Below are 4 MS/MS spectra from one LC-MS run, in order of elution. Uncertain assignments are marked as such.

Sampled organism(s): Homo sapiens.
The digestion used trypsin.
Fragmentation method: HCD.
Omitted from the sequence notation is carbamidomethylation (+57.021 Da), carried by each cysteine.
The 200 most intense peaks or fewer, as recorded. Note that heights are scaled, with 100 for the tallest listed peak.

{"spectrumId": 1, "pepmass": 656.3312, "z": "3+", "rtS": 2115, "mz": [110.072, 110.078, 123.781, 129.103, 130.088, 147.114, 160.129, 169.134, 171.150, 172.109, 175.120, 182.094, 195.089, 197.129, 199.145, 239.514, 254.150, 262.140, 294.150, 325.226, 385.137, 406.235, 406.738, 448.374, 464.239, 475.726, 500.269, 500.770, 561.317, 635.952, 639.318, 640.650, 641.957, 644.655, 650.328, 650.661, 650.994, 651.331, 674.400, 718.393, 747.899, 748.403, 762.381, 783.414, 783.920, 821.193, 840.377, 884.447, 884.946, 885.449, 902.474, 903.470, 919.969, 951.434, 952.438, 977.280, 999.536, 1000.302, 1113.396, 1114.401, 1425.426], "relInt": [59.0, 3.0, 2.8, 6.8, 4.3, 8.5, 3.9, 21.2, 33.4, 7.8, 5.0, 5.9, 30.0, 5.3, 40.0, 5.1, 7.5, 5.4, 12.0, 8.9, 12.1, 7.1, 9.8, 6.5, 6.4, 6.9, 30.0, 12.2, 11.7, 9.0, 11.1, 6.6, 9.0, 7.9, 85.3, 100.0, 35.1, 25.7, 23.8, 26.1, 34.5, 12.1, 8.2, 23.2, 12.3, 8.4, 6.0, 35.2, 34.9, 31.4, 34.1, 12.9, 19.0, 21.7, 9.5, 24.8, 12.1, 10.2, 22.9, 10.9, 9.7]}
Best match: QASDAPRNQPPSPEFVAR
Certainty: very likely
Elemental formula: C84H131N27O28; Calculated monoisotopic mass: 1965.9657 Da; Matched intensity: 58%; Stretches of unproven order: S3-D4, P6-Q9, P11-S12, P13-A17
Interpreted peaks: 175.120 y1 | 718.393 y6 | 902.474 y8 | 999.536 y9 | 500.269 y9^2 | 747.899 y13^2 | 783.414 y14^2 | 884.447 y16^2 | 919.969 y17^2 | 182.094 b2-18 | 385.137 b4-17 | 951.434 b9-17 | 475.726 b9-18^2 | 172.109 a2 | 650.328 parent-18^3 | 500.770 y9^2 13C | 650.661 parent-18^3 13C | 650.994 parent-18^3 13C2 | 651.331 parent-18^3 13C3 | 748.403 y13^2 13C | 783.920 y14^2 13C | 884.946 y16^2 13C | 885.449 y16^2 13C2 | 903.470 y8 13C | 952.438 b9-17 13C

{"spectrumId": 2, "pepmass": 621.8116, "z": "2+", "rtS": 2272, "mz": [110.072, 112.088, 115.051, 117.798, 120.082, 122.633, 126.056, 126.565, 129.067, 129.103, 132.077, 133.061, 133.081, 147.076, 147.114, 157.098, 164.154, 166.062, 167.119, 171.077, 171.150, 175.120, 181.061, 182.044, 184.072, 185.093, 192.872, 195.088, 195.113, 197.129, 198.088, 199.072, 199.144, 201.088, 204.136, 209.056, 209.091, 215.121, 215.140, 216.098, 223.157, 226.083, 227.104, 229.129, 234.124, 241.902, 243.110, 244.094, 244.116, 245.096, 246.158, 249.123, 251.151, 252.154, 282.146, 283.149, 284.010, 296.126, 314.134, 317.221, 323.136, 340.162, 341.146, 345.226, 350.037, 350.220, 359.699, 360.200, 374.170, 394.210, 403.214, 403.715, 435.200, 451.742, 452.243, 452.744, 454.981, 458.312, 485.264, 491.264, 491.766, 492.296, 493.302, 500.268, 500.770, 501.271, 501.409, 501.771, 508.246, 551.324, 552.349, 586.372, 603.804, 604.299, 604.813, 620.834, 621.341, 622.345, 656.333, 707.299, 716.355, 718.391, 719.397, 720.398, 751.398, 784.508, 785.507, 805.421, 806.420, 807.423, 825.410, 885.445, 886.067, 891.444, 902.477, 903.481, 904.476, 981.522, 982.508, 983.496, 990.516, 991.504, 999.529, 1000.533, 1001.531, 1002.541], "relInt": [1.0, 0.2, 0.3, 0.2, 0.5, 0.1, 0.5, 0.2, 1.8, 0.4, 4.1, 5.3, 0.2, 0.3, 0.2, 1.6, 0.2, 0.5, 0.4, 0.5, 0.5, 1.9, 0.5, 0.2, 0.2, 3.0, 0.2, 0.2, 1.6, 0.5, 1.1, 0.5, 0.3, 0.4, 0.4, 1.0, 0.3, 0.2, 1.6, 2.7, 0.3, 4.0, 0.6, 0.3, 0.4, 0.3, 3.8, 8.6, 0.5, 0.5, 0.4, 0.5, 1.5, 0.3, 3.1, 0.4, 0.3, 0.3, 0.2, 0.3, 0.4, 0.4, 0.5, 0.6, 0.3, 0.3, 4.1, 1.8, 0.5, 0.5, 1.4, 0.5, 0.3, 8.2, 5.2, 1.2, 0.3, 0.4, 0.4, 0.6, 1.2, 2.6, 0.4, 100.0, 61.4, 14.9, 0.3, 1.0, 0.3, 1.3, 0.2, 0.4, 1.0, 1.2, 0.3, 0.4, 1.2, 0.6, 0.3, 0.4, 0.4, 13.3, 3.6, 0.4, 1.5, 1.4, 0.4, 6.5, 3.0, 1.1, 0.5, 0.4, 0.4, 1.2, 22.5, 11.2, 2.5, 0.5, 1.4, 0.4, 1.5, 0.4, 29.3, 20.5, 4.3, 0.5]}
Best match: N[Deamidated]QPPSPEFVAR
Certainty: toss-up
Close rivals: NQ[Deamidated]PPSPEFVAR - toss-up
Interpreted peaks (top candidate): 175.120 y1 | 246.158 y2 | 345.226 y3 | 492.296 y4 | 718.391 y6 | 359.699 y6^2 | 805.421 y7 | 403.214 y7^2 | 902.477 y8 | 451.742 y8^2 | 999.529 y9 | 500.268 y9^2 | 244.094 b2 | 341.146 b3 | 229.129 y2-17 | 394.210 y7-18^2 | 885.445 y8-17 | 981.522 y9-18 | 982.508 y9-17 | 491.264 y9-18^2 | 226.083 b2-18 | 323.136 b3-18 | 216.098 a2 | 157.098 int(PS-28) | 167.119 int(PP-28) | 185.093 int(PS) | 195.113 int(PP) | 209.091 int(PE-18) | 227.104 int(PE) | 282.146 int(PPS) | 296.126 int(SPE-18) | 314.134 int(SPE) | 374.170 int(PEF) | 112.088 immonium R-17 | 120.082 immonium F | 245.096 b2 13C | 283.149 int(PPS) 13C | 360.200 y6^2 13C | 403.715 y7^2 13C | 452.243 y8^2 13C | 452.744 y8^2 13C2 | 493.302 y4 13C | 500.770 y9^2 13C | 501.271 y9^2 13C2 | 501.771 y9^2 13C3 | 719.397 y6 13C | 720.398 y6 13C2 | 806.420 y7 13C | 807.423 y7 13C2 | 903.481 y8 13C | 1000.533 y9 13C | 1001.531 y9 13C2 | 1002.541 y9 13C3

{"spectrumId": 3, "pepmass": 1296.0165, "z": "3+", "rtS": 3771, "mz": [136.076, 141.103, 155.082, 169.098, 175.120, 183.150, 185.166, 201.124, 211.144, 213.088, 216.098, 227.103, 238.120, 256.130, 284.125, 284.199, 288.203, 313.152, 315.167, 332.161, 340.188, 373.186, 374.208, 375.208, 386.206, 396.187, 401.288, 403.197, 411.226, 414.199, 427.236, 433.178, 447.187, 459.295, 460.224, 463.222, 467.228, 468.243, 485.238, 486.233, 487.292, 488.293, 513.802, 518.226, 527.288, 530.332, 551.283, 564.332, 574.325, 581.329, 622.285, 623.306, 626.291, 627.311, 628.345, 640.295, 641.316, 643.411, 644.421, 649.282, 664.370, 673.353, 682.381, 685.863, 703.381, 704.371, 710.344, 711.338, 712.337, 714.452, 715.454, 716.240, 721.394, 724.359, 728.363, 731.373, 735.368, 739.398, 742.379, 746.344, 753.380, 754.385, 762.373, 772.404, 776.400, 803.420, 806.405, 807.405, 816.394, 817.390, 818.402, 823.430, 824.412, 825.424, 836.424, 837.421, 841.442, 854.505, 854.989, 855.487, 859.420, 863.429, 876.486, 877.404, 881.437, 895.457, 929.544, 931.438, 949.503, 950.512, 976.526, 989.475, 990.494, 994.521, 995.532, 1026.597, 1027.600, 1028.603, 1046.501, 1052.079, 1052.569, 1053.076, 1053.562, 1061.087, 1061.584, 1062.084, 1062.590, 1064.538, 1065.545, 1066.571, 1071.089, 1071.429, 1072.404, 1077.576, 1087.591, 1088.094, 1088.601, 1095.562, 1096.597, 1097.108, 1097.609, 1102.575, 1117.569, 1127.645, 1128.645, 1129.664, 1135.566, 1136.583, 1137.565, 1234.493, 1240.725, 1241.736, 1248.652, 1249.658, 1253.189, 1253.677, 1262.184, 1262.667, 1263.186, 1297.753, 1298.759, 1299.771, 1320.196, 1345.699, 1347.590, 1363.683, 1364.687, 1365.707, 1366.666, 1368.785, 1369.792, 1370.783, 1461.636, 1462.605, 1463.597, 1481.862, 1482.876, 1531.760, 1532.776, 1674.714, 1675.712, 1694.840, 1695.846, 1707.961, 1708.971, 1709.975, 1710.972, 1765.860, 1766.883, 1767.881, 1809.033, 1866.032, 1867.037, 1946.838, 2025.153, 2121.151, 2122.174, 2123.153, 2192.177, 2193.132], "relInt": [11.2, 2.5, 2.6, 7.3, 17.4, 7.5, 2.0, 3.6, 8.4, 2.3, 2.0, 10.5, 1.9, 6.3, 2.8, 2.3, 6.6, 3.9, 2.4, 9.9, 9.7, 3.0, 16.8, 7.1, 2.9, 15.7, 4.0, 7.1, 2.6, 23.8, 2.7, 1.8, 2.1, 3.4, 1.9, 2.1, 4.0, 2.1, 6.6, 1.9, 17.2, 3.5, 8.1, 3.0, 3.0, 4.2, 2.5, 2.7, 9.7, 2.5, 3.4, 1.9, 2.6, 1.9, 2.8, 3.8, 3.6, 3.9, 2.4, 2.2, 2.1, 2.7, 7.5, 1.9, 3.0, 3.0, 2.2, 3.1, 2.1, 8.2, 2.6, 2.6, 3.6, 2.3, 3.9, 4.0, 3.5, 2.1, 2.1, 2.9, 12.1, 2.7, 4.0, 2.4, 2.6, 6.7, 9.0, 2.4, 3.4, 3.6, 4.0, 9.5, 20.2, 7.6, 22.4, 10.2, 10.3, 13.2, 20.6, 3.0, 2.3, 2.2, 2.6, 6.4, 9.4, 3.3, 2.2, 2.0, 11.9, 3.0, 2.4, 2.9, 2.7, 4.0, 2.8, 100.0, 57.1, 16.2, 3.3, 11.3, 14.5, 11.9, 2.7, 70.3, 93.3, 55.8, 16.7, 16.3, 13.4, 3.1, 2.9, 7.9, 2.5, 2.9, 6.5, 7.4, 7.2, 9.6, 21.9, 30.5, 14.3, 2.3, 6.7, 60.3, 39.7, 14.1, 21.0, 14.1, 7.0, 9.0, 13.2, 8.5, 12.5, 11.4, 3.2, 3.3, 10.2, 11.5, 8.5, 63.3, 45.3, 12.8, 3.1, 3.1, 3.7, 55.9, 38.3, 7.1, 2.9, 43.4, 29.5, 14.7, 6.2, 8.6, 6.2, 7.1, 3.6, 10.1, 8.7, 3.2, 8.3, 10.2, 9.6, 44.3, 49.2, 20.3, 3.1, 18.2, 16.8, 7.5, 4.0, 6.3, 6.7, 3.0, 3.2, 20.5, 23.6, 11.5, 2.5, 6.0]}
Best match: PIYISFDIDALDPAYAPGTGTPEIAGLTPSQALEIIR
Certainty: near certain
Elemental formula: C178H277N41O56; Calculated monoisotopic mass: 3885.0088 Da; Matched intensity: 74%; Stretches of unproven order: P1-I2, P13-A14, P17-T19, P22-E23, S30-Q31
Interpreted peaks: 175.120 y1 | 288.203 y2 | 401.288 y3 | 530.332 y4 | 643.411 y5 | 714.452 y6 | 929.544 y8 | 1026.597 y9 | 513.802 y9^2 | 1127.645 y10 | 564.332 y10^2 | 1240.725 y11 | 1297.753 y12 | 1368.785 y13 | 1481.862 y14 | 1707.961 y16 | 1809.033 y17 | 1866.032 y18 | 2121.151 y21 | 1061.087 y21^2 | 2192.177 y22 | 1096.597 y22^2 | 1262.184 y25^2 | 211.144 b2 | 374.208 b3 | 487.292 b4 | 574.325 b5 | 721.394 b6 | 836.424 b7 | 949.503 b8 | 1064.538 b9 | 1135.566 b10 | 1248.652 b11 | 1363.683 b12 | 1531.760 b14 | 1694.840 b15 | 1765.860 b16 | 1052.079 y21-18^2 | 1087.591 y22-18^2 | 1253.189 y25-18^2 | 703.381 b6-18 | 818.402 b7-18 | 1117.569 b10-18 | 183.150 a2 | 459.295 a4 | 141.103 int(PA-28) | 155.082 int(PG) | 169.098 int(PA) | 201.124 int(IS) | 213.088 int(DP) | 216.098 int(SQ) | 227.103 int(PE) | 238.120 int(PGT-18) | 256.130 int(PGT) | 284.125 int(DPA) | 313.152 int(PSQ) | 332.161 int(PAY) | 340.188 int(PEI) | 403.197 int(PAYA) | 411.226 int(PEIA) | 414.199 int(TPSQ) | 447.187 int(DPAY) | 463.222 int(ISFD) | 468.243 int(PEIAG) | 581.329 int(PEIAGL) | 136.076 immonium Y | 375.208 b3 13C | 488.293 b4 13C | 715.454 y6 13C | 837.421 b7 13C | 950.512 b8 13C | 1027.600 y9 13C | 1028.603 y9 13C2 | 1061.584 y21^2 13C | 1062.084 y21^2 13C2 | 1062.590 y21^2 13C3 | 1065.545 b9 13C | 1088.094 y22-18^2 13C | 1088.601 y22-18^2 13C2 | 1097.108 y22^2 13C | 1097.609 y22^2 13C2 | 1128.645 y10 13C | 1241.736 y11 13C | 1249.658 b11 13C | 1298.759 y12 13C | 1299.771 y12 13C2 | 1364.687 b12 13C | 1369.792 y13 13C | 1370.783 y13 13C2 | 1482.876 y14 13C | 1532.776 b14 13C | 1695.846 b15 13C | 1708.971 y16 13C | 1709.975 y16 13C2 | 1710.972 y16 13C3 | 1867.037 y18 13C

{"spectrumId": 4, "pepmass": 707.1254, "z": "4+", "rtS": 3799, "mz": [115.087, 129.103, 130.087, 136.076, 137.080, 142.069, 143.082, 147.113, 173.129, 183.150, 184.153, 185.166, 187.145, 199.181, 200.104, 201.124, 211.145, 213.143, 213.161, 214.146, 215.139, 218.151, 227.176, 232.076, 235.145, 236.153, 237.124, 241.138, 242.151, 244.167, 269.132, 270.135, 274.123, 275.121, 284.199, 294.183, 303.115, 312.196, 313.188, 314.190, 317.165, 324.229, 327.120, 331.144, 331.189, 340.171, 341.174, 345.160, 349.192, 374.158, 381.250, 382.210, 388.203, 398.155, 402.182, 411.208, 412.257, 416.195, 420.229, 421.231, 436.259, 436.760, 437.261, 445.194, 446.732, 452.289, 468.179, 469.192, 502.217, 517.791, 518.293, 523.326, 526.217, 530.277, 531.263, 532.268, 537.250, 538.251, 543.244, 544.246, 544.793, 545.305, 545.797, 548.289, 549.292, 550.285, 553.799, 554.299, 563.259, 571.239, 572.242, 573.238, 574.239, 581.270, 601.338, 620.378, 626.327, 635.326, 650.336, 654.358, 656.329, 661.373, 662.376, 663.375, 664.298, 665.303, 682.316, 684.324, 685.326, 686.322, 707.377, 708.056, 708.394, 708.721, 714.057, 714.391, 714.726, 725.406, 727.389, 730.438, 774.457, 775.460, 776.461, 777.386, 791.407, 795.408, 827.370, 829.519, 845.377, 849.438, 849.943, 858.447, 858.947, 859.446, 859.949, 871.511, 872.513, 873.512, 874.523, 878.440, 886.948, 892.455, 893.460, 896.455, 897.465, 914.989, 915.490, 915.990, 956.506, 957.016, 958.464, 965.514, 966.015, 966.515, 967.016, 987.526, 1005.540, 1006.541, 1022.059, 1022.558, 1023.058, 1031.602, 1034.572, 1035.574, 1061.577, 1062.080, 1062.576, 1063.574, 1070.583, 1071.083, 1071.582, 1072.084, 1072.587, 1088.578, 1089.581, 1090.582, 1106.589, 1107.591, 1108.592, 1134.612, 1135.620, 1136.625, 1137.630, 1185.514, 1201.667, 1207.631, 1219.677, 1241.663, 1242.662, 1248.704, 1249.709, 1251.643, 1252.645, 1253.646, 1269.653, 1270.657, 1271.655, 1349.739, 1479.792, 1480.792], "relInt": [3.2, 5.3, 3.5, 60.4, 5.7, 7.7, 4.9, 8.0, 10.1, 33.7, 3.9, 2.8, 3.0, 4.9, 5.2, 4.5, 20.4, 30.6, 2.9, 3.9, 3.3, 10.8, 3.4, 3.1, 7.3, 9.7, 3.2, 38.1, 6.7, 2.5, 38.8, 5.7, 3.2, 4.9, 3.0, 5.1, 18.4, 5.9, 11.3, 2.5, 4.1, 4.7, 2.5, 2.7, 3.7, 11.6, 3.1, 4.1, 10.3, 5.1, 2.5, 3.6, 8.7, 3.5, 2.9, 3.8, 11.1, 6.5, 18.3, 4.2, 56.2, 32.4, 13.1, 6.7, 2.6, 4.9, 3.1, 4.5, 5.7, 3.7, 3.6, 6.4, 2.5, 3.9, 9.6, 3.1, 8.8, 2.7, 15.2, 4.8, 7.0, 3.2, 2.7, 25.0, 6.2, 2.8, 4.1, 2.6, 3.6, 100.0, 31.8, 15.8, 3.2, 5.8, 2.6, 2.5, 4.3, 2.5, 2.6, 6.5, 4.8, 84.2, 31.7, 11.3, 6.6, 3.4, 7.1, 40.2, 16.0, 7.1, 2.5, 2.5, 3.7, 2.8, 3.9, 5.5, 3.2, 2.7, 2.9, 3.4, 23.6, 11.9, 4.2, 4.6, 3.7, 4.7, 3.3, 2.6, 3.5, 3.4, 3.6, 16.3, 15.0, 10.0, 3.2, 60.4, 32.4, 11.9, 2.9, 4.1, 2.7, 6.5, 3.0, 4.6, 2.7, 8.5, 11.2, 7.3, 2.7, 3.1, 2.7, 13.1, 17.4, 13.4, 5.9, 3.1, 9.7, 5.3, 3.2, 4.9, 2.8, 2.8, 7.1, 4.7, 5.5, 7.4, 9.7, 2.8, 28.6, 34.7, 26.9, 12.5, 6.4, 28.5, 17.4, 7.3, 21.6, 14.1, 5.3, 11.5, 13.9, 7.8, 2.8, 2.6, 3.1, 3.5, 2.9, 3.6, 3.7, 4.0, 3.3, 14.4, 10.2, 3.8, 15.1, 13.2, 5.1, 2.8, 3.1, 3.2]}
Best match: IVAAGCIPLTLGGDHTITYPILQAMAK at M+1
Certainty: very likely
Elemental formula: C127H210N32O36S2; Calculated monoisotopic mass: 2823.5027 Da; Matched intensity: 49%; Stretches of unproven order: I1-V2, A4-G5, C6-I7, G12-T16
Interpreted peaks: 147.113 y1 | 218.151 y2 | 349.192 y3 | 420.229 y4 | 548.289 y5 | 661.373 y6 | 331.189 y6^2 | 774.457 y7 | 871.511 y8 | 436.259 y8^2 | 1034.572 y9 | 517.791 y9^2 | 1135.620 y10 | 1248.704 y11 | 858.447 y16^2 | 914.989 y17^2 | 965.514 y18^2 | 1022.059 y19^2 | 1070.583 y20^2 | 714.057 y20^3 | 213.161 b2 | 284.199 b3 | 412.257 b5 | 129.103 y1-18 | 130.087 y1-17 | 201.124 y2-17 | 531.263 y5-17 | 849.438 y16-18^2 | 956.506 y18-18^2 | 1061.577 y20-18^2 | 185.166 a2 | 200.104 int(AAG) | 242.151 int(VAA) | 274.123 int(AMA) | 313.188 int(LQA) | 324.229 int(IPL) | 331.144 int(GCI) | 402.182 int(AGCI) | 452.289 int(PILQ) | 523.326 int(PILQA) | 136.076 immonium Y | 137.080 immonium Y 13C | 314.190 int(LQA) 13C | 421.231 y4 13C | 436.760 y8^2 13C | 437.261 y8^2 13C2 | 518.293 y9^2 13C | 532.268 y5-17 13C | 549.292 y5 13C | 662.376 y6 13C | 663.375 y6 13C2 | 714.391 y20^3 13C | 714.726 y20^3 13C2 | 775.460 y7 13C | 776.461 y7 13C2 | 849.943 y16-18^2 13C | 858.947 y16^2 13C | 859.446 y16^2 13C2 | 859.949 y16^2 13C3 | 872.513 y8 13C | 873.512 y8 13C2 | 915.490 y17^2 13C | 915.990 y17^2 13C2 | 957.016 y18-18^2 13C | 966.015 y18^2 13C | 966.515 y18^2 13C2 | 967.016 y18^2 13C3 | 1022.558 y19^2 13C | 1023.058 y19^2 13C2 | 1035.574 y9 13C | 1062.080 y20-18^2 13C | 1062.576 y20-18^2 13C2 | 1071.083 y20^2 13C | 1071.582 y20^2 13C2 | 1072.084 y20^2 13C3 | 1136.625 y10 13C | 1137.630 y10 13C2 | 1249.709 y11 13C